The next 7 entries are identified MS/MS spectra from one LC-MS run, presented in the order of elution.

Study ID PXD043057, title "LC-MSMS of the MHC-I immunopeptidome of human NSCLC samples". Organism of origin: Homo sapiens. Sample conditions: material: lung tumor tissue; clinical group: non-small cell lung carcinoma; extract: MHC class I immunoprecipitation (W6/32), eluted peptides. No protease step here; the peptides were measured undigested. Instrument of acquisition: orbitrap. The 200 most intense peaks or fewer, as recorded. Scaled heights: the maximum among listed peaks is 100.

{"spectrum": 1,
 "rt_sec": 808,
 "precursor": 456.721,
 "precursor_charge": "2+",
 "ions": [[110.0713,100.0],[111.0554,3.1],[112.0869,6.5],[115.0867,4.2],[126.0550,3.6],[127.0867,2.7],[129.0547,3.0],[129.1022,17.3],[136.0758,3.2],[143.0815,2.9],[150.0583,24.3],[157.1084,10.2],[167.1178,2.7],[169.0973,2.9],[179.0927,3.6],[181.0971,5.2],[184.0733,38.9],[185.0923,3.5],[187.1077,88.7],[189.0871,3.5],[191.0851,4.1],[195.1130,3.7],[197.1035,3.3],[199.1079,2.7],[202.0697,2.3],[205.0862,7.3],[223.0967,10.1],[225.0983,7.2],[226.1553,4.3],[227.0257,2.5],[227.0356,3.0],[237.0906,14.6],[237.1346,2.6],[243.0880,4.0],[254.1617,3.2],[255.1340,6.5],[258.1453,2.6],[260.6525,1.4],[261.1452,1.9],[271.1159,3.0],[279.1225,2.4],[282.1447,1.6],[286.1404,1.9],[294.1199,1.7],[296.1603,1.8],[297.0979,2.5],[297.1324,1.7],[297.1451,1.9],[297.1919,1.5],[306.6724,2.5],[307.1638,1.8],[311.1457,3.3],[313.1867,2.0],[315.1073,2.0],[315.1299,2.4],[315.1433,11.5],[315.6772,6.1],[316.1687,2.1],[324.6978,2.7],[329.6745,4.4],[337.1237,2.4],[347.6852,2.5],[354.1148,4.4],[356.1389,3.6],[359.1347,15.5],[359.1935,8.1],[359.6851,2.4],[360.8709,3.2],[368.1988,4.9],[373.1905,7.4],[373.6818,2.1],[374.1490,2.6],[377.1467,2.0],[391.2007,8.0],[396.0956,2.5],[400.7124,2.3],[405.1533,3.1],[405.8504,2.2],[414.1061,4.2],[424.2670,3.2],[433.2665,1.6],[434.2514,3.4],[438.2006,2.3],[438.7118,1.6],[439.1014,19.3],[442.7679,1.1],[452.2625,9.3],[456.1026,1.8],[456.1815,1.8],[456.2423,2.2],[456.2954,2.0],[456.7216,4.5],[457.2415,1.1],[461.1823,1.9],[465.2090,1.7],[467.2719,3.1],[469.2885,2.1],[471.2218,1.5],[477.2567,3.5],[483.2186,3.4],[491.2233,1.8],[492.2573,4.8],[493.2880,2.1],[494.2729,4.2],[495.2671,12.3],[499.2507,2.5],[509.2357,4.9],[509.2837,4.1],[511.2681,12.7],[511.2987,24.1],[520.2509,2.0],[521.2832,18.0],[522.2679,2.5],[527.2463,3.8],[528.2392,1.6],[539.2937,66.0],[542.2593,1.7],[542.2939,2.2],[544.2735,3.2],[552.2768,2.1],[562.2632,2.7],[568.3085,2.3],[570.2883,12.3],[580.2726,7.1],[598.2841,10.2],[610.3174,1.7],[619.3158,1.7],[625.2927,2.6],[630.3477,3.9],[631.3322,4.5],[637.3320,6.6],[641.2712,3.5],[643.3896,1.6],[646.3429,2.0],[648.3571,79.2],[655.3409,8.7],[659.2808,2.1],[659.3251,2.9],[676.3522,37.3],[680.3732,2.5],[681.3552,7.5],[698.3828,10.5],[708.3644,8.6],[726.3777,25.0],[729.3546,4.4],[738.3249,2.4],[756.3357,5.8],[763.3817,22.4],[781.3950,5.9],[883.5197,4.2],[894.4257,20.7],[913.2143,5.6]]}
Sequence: RPPTSHSM
Confidence: 99%
Competing matches: nothing close
Mods: none
Species: Homo sapiens
Peak assignments: y1 at 150.0583; y2 at 237.0906; y3 at 374.1490; y4 at 461.1823; y6 at 659.2808; y7 at 756.3357; b2 at 254.1617; b4 at 452.2625; b5 at 539.2937; b6 at 676.3522; b7 at 763.3817; y3-18 at 356.1389; y6-18 at 641.2712; y7-18 at 738.3249; b2-17 at 237.1346; b4-18 at 434.2514; b5-18 at 521.2832; b5-17 at 522.2679; b5-18^2+ at 261.1452; b6-17 at 659.3251; b6-18^2+ at 329.6745; b7-18^2+ at 373.1905; b7-17^2+ at 373.6818; a4 at 424.2670; a5 at 511.2987; a6 at 648.3571; precursor^2+ at 456.7216; int PTS at 286.1404; int PPT at 296.1603; int PPTSH at 520.2509; immonium H at 110.0713; immonium R-17 at 112.0869

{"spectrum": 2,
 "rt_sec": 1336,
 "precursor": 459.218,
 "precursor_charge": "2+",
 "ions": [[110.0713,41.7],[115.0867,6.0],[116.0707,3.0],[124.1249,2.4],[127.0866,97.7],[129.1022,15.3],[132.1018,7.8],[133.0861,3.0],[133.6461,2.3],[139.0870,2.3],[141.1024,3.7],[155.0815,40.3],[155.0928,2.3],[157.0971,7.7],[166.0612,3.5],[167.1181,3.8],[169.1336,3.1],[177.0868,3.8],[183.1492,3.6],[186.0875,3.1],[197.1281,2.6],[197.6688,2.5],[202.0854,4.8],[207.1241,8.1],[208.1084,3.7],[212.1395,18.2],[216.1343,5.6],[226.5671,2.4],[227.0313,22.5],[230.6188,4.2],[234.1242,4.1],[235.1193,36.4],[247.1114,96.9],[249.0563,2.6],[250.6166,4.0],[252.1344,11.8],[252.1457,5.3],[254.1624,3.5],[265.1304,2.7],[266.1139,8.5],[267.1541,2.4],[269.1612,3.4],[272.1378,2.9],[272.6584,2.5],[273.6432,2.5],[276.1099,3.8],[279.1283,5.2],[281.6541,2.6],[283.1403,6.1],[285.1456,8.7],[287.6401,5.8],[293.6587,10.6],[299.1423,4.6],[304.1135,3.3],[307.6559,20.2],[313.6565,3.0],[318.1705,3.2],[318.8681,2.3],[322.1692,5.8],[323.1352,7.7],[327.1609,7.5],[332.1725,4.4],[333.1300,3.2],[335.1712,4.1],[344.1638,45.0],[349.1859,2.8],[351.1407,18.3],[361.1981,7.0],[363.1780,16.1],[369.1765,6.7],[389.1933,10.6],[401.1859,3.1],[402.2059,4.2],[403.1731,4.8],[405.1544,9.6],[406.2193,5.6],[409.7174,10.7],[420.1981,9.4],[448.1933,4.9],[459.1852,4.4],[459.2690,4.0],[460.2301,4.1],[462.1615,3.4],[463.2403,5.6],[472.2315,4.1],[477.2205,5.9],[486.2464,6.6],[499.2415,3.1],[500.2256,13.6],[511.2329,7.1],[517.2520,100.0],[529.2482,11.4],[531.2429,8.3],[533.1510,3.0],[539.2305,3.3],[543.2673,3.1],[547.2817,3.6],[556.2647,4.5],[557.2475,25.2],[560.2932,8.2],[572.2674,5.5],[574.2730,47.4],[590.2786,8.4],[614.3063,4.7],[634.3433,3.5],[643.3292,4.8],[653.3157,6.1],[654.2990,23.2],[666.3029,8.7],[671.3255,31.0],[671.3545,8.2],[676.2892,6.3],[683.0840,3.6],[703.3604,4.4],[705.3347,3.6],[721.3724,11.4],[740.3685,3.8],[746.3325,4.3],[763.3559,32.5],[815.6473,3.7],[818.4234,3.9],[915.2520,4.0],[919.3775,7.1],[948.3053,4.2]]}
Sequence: GPPHQGPPM
Confidence: 99%
Competing matches: nothing close
Mods: none
Peak assignments: y2 at 247.1114; y3 at 344.1638; y4 at 401.1859; y5 at 529.2482; y6 at 666.3029; y7 at 763.3559; b2 at 155.0815; b3 at 252.1344; b4 at 389.1933; b5 at 517.2520; b6 at 574.2730; b6^2+ at 287.6401; b7 at 671.3255; y7-17 at 746.3325; b3-18 at 234.1242; b5-18 at 499.2415; b5-17 at 500.2256; b5-17^2+ at 250.6166; b6-18 at 556.2647; b6-17 at 557.2475; b6-17^2+ at 279.1283; b7-18 at 653.3157; b7-17 at 654.2990; b7-18^2+ at 327.1609; a2 at 127.0866; a4 at 361.1981; a7 at 643.3292; int QG at 186.0875; int PH-28 at 207.1241; int PH at 235.1193; int QGP at 283.1403; int PPH at 332.1725; int PHQ at 363.1780; int PHQG at 420.1981; int PPHQ at 460.2301; int PPHQGP at 614.3063; immonium H at 110.0713

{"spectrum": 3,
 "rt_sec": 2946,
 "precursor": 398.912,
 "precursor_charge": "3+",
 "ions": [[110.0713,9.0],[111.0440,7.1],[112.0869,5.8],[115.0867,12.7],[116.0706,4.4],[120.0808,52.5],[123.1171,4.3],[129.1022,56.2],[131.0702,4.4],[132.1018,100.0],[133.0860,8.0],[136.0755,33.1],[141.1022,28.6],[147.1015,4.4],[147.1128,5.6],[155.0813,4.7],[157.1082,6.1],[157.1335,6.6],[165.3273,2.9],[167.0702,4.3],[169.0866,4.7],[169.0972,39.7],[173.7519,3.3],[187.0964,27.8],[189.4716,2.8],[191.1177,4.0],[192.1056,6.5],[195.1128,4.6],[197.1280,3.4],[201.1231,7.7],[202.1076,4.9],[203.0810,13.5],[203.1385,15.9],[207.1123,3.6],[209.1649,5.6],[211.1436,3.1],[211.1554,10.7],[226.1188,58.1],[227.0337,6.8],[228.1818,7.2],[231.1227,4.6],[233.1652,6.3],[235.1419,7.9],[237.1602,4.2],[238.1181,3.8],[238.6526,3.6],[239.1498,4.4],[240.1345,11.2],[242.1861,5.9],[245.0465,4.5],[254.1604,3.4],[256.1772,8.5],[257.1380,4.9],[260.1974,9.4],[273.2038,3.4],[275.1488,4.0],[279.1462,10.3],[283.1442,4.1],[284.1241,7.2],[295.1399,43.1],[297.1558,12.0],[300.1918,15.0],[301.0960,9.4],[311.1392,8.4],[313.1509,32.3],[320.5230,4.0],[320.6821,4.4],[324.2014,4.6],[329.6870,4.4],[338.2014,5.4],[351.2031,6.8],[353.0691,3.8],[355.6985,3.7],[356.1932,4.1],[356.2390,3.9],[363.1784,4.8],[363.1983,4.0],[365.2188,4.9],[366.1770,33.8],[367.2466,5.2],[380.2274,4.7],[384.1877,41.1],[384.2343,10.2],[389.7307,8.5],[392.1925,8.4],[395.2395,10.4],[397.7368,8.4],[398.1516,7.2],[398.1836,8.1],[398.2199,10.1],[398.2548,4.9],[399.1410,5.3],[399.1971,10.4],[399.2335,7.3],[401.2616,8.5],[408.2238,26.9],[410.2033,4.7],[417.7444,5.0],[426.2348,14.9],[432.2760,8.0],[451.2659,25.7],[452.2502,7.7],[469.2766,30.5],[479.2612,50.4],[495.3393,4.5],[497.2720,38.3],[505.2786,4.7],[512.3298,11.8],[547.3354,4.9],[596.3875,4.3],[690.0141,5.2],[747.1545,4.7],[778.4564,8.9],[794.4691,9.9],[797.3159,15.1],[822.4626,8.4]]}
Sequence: RPLKPADLTAL
Confidence: 90%
Competing matches: nothing close
Mods: none
Species: Homo sapiens
Peak assignments: y1 at 132.1018; y2 at 203.1385; b2 at 254.1604; b3 at 367.2466; b4 at 495.3393; b7 at 778.4564; b7^2+ at 389.7307; immonium R-17 at 112.0869

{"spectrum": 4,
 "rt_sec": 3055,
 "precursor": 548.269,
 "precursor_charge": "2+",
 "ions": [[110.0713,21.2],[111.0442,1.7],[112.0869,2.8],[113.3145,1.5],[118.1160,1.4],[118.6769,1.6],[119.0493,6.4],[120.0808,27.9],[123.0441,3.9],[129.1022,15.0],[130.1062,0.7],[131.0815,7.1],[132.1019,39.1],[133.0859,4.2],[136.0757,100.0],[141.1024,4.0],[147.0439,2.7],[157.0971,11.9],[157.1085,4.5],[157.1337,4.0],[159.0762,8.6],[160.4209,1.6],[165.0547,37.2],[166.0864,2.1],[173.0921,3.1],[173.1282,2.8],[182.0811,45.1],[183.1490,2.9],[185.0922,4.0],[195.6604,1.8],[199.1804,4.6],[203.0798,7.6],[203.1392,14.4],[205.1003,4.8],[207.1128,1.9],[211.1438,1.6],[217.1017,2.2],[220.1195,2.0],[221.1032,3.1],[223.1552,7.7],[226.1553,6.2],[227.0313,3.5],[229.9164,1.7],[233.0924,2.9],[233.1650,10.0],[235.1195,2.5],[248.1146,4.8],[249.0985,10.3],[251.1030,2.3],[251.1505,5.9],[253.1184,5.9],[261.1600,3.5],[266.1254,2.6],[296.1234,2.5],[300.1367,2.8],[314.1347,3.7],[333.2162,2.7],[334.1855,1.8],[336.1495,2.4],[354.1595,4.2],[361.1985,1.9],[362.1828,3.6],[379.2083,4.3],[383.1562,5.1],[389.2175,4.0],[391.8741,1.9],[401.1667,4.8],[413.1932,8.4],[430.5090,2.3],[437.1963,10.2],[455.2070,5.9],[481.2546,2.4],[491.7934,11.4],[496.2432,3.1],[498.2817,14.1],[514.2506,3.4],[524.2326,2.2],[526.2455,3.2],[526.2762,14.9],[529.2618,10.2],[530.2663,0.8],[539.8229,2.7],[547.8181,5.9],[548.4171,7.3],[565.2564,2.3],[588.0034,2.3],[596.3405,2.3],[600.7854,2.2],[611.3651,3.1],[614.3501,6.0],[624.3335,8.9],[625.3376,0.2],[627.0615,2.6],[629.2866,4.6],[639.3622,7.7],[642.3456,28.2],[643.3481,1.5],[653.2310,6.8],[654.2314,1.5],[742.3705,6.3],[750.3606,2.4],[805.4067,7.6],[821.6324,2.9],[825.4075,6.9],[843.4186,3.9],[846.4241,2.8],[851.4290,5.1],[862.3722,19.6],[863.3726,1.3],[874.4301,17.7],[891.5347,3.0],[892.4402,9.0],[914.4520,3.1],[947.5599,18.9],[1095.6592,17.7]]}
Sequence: LFQHICTAY
Confidence: 99%
Competing matches: nothing close
Mods: none
Species: Homo sapiens
Peak assignments: y1 at 182.0811; y2 at 253.1184; b2 at 261.1600; b3 at 389.2175; b4 at 526.2762; b5 at 639.3622; b6 at 742.3705; b7 at 843.4186; b8 at 914.4520; b7-18 at 825.4075; a2 at 233.1650; a4 at 498.2817; a5 at 611.3651; int HIC at 354.1595; int QHI at 379.2083; int FQH at 413.1932; int HICT at 455.2070; immonium H at 110.0713; immonium F at 120.0808; immonium Y at 136.0757

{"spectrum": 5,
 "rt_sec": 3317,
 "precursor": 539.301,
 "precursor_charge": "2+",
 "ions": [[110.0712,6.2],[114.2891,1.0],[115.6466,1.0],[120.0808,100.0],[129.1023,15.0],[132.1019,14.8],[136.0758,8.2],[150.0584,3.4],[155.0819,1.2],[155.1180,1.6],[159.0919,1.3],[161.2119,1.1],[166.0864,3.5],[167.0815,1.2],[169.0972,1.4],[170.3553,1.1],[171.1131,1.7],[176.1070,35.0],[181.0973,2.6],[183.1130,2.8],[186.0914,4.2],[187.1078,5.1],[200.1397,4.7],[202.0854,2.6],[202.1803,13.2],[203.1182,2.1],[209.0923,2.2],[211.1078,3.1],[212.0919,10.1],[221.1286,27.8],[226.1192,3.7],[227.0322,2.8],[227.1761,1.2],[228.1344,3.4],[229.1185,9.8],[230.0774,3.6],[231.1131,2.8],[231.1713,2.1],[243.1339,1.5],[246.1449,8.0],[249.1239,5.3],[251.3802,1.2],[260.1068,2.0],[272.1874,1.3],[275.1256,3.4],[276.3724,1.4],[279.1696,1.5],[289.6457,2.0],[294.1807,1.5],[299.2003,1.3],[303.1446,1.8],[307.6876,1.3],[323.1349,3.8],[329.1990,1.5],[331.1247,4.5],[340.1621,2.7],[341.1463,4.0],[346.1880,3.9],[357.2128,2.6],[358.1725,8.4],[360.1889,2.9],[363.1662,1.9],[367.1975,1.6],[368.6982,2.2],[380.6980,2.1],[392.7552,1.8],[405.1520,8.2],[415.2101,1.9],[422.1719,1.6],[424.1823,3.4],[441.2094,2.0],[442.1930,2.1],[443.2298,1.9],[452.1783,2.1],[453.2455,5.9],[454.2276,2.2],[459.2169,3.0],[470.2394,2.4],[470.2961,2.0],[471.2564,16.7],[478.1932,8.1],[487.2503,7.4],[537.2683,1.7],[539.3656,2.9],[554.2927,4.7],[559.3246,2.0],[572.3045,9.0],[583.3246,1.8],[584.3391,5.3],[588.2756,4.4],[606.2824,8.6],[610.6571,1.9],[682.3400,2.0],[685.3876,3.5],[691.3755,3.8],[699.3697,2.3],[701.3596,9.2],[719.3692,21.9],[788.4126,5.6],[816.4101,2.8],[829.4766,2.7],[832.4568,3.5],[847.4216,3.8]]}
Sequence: FTNDKIINL
Confidence: 99%
Competing matches: nothing close
Mods: none
Species: Homo sapiens
Peak assignments: y1 at 132.1019; y2 at 246.1449; y7 at 829.4766; b2 at 249.1239; b3 at 363.1662; b4 at 478.1932; b5 at 606.2824; b6 at 719.3692; b6^2+ at 360.1889; b7 at 832.4568; y2-18 at 228.1344; y2-17 at 229.1185; b2-18 at 231.1131; b5-18 at 588.2756; b6-18 at 701.3596; a2 at 221.1286; a6 at 691.3755; int II at 227.1761; int ND at 230.0774; int TND at 331.1247; int DKI at 357.2128; int NDK at 358.1725; int TNDK at 459.2169; int DKII at 470.2961; int NDKI at 471.2564; immonium F at 120.0808

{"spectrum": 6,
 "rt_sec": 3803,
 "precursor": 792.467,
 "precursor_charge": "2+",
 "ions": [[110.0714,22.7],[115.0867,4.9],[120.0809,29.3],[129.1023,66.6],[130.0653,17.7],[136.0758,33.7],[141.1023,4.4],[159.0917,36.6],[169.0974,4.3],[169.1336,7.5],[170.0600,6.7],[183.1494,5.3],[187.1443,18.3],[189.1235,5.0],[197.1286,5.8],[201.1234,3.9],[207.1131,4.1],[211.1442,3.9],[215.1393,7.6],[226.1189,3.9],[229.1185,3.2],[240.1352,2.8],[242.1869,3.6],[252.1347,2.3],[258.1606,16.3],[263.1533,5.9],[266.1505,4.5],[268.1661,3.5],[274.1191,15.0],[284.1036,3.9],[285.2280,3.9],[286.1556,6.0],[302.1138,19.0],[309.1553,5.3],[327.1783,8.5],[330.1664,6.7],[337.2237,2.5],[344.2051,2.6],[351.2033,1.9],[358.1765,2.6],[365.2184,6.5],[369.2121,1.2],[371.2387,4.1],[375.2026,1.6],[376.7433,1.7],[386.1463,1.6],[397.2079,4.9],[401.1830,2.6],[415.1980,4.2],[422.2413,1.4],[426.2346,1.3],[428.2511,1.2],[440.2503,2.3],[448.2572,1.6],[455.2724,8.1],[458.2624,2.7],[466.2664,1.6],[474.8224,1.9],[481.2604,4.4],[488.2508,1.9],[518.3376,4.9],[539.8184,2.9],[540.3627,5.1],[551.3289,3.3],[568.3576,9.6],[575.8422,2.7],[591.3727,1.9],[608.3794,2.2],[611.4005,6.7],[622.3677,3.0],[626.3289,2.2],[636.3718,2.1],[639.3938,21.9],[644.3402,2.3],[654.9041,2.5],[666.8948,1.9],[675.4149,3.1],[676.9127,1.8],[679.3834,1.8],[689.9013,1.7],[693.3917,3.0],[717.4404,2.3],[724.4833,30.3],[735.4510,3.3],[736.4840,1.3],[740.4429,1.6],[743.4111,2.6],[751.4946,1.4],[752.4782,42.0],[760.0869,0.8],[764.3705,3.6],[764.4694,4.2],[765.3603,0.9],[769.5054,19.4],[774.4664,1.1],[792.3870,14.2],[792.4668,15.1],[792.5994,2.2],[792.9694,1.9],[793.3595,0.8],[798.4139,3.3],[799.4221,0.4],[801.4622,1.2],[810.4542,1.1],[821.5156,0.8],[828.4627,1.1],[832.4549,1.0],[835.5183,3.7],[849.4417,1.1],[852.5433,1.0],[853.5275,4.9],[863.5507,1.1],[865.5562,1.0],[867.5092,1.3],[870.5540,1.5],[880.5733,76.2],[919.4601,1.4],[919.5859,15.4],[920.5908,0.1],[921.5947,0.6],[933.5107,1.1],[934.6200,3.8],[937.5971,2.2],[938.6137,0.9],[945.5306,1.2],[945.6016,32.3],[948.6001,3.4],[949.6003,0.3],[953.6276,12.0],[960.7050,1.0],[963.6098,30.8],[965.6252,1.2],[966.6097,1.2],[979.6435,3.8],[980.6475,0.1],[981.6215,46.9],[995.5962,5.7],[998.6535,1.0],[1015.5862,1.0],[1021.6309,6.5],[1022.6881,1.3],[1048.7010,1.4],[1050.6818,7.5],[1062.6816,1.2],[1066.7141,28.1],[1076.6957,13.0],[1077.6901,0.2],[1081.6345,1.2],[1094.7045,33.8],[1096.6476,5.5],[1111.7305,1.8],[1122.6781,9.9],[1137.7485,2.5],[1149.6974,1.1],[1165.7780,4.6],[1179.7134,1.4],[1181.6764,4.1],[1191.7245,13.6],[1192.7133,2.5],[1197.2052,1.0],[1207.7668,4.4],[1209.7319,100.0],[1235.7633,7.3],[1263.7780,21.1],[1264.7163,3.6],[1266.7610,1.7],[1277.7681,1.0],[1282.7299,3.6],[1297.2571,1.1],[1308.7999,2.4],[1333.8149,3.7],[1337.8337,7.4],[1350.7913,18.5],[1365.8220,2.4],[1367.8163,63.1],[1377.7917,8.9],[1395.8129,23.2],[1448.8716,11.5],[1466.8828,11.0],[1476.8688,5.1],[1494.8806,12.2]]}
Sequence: (+42.01)-AGRKLALKTIDWVA
Confidence: 98%
Competing matches: nothing close
Mods: acetylation on the N-terminus
Species: Homo sapiens
Peak assignments: y2 at 189.1235; y3 at 375.2026; y7 at 832.4549; b3 at 327.1783; b4 at 455.2724; b5 at 568.3576; b6 at 639.3938; b7 at 752.4782; b7^2+ at 376.7433; b8 at 880.5733; b9 at 981.6215; b10 at 1094.7045; b11 at 1209.7319; b12 at 1395.8129; b13 at 1494.8806; b5-17 at 551.3289; b6-17 at 622.3677; b7-17 at 735.4510; b8-17 at 863.5507; b9-18 at 963.6098; b10-18 at 1076.6957; b11-18 at 1191.7245; b11-17 at 1192.7133; b12-18 at 1377.7917; b12-17^2+ at 689.9013; b13-18 at 1476.8688; a5 at 540.3627; a6 at 611.4005; a7 at 724.4833; a9 at 953.6276; a10 at 1066.7141; a12 at 1367.8163; a13 at 1466.8828; precursor^2+ at 792.4668; int TID at 330.1664; int DWV at 401.1830; int IDW at 415.1980; int KTID at 458.2624; immonium W at 159.0917; precursor^2+ iso1 at 792.9694; b10-18 iso1 at 1077.6901

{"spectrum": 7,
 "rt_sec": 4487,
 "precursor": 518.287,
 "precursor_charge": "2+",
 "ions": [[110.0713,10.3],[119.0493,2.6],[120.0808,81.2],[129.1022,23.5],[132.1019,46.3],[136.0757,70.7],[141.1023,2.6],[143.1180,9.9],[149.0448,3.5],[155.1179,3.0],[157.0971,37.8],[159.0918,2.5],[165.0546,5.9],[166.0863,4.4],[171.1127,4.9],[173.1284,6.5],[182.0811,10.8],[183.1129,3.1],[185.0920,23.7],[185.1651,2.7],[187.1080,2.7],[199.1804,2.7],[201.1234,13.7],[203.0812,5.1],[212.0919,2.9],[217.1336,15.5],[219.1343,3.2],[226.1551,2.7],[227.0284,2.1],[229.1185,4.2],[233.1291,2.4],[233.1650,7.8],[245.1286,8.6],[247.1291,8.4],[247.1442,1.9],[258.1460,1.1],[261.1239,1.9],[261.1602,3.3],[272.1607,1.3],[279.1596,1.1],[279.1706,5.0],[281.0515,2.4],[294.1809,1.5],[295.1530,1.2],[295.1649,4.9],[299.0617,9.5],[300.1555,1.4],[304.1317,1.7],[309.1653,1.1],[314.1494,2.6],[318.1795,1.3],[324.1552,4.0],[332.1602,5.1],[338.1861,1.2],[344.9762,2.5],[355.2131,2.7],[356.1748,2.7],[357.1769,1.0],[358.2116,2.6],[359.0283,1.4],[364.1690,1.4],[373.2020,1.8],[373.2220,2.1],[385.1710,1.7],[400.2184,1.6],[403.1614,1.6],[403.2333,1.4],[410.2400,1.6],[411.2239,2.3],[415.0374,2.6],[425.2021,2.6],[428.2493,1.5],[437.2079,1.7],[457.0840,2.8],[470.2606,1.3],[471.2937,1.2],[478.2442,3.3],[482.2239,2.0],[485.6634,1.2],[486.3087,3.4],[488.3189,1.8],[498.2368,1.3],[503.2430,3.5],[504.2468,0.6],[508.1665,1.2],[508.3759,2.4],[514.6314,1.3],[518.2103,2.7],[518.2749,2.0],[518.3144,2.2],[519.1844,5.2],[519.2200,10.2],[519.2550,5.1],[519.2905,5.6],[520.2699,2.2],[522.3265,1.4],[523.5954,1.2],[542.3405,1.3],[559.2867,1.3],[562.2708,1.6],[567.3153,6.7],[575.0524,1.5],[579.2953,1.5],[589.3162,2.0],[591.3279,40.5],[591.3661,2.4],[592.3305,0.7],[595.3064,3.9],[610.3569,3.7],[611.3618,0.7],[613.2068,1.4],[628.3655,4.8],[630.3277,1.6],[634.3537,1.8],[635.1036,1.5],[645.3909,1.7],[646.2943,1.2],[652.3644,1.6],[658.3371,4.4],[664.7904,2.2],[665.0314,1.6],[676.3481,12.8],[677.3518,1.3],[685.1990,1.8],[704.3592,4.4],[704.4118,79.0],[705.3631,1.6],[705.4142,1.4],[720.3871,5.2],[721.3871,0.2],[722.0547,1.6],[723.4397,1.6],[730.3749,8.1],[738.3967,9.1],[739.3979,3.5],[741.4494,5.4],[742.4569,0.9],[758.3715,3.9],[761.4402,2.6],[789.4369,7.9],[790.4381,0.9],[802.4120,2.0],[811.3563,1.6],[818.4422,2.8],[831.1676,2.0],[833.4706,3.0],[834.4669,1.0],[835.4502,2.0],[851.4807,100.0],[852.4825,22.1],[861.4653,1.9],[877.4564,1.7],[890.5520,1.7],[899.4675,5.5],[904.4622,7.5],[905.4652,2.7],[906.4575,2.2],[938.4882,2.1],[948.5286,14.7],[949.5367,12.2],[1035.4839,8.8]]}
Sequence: SPFLCRLSL
Confidence: 99%
Competing matches: nothing close
Mods: none
Species: Homo sapiens
Peak assignments: y1 at 132.1019; y2 at 219.1343; y4 at 488.3189; y5 at 591.3279; y6 at 704.4118; y7 at 851.4807; y8 at 948.5286; b2 at 185.0920; b3 at 332.1602; b6 at 704.3592; b8 at 904.4622; y2-18 at 201.1234; y4-17 at 471.2937; y7-18 at 833.4706; b3-18 at 314.1494; b7-18^2+ at 400.2184; a2 at 157.0971; int PF-28 at 217.1336; int FL-28 at 233.1650; int PF at 245.1286; int FL at 261.1602; int PFL at 358.2116; int FLC at 364.1690; int LCR at 373.2020; int FLCR at 520.2699; immonium F at 120.0808; y5 iso1 at 592.3305; b6 iso1 at 705.3631; y6 iso1 at 705.4142; y7-18 iso1 at 834.4669; y7 iso1 at 852.4825; b8 iso1 at 905.4652; y8 iso1 at 949.5367